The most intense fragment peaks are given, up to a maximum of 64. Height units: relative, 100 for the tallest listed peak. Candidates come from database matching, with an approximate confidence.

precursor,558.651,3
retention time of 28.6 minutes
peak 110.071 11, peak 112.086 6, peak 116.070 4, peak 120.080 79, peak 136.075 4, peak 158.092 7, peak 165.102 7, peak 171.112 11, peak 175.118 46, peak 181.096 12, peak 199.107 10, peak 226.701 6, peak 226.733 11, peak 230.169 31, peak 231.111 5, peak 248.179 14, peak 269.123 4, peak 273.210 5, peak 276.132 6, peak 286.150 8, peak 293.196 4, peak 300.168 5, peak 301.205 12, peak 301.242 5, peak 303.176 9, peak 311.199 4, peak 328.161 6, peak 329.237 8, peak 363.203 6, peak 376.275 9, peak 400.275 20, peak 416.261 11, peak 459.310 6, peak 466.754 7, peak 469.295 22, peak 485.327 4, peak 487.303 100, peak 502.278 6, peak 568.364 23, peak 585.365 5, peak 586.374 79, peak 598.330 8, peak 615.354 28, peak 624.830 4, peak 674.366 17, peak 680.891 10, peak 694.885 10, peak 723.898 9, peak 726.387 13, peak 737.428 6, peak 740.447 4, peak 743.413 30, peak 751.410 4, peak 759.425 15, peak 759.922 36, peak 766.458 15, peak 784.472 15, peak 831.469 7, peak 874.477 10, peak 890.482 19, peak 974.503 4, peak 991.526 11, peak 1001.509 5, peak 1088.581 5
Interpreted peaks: y1 = 175.118, y2 = 303.176, y3 = 416.261, y5 = 615.354, y6 = 743.413, y7 = 890.482, y8 = 991.526, y9 = 1088.581, b1 = 301.205, b2 = 400.275, b3 = 487.303, b4 = 586.374, b6 = 784.472, y1-NH3 = 158.092, y2-NH3 = 286.150, y5-NH3 = 598.330, y6-NH3 = 726.387, y8-NH3 = 974.503, b3-H2O = 469.295, b4-H2O = 568.364, b6-H2O = 766.458, a1 = 273.210, a3 = 459.310, internal PT-CO = 171.112, internal PT-H2O = 181.096, internal PT = 199.107, internal FQ = 276.132, internal QQA = 328.161, immonium R-NH3 = 112.086, immonium F = 120.080, whole tag = 230.169
Candidate peptides:
1) [TMT6plex]-AVSVPTFQQAIQR (99%)
Modified residues: a TMT 6/10/11-plex tag on the N-terminus
Elemental formula: C72[13C]4H125N20[15N]O21
Calculated mass: 1672.9463 Da
Bonds covered: 11 of 12
Neutral mass: 1672.931 Da
Stretches of unproven order: Q9-A10

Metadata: Taxon: Arabidopsis thaliana. Recorded for this sample: material: whole seedlings. Cleaved with trypsin. Acquired on Q Exactive with HCD.